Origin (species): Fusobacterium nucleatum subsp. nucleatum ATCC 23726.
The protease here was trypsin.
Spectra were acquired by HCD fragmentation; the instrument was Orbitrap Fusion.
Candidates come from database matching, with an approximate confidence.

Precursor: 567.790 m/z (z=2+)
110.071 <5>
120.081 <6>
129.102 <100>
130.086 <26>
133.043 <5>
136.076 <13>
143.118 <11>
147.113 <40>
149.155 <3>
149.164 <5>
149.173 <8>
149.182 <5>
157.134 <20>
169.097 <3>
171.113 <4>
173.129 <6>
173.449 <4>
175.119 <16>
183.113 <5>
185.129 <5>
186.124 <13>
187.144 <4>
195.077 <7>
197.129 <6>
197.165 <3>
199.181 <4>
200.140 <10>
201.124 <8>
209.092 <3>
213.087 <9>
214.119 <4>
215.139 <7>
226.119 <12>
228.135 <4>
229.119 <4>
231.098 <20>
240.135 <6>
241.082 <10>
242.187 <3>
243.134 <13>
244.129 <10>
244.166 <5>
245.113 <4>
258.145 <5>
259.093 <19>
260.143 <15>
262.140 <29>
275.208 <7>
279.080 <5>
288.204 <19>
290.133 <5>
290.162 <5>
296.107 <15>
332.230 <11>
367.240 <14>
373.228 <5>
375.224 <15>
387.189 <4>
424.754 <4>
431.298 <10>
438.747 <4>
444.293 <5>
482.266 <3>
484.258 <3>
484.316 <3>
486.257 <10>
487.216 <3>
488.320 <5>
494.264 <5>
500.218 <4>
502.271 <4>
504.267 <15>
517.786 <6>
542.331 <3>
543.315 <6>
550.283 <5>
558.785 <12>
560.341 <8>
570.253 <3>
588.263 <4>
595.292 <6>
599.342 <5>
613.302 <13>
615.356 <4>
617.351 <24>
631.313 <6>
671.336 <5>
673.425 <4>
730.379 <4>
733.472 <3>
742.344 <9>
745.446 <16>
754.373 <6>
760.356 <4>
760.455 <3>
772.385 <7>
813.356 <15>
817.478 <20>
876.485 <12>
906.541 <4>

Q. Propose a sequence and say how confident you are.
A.
  EEMKIEIDK 99%

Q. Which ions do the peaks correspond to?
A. 129.102 y1-H2O, 147.113 y1, 262.140 y2, 130.086 y1-NH3, 617.351 y5, 231.098 a2, 259.093 b2, 745.446 y6, 375.224 y3, 504.267 y4, 613.302 b5-H2O, 558.785 prec-H2O++, 876.485 y7, 244.129 y2-H2O, 486.257 y4-H2O, 241.082 b2-H2O, 742.344 b6-H2O, 631.313 b5, 494.264 y8-H2O++, 373.228 y6++, 599.342 y5-H2O, 245.113 y2-NH3, 760.356 b6, 500.218 b4-H2O, 502.271 int. EMKI, 438.747 y7++, 484.316 int. KIEI

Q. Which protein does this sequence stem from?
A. Fe(3+) ions import ATP-binding protein FbpC (fbpC, Q8RGC8), residues 109 to 117.

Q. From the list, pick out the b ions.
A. b2, b5 and b6.

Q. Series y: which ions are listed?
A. y1, y2, y3, y4, y5, y6 and y7.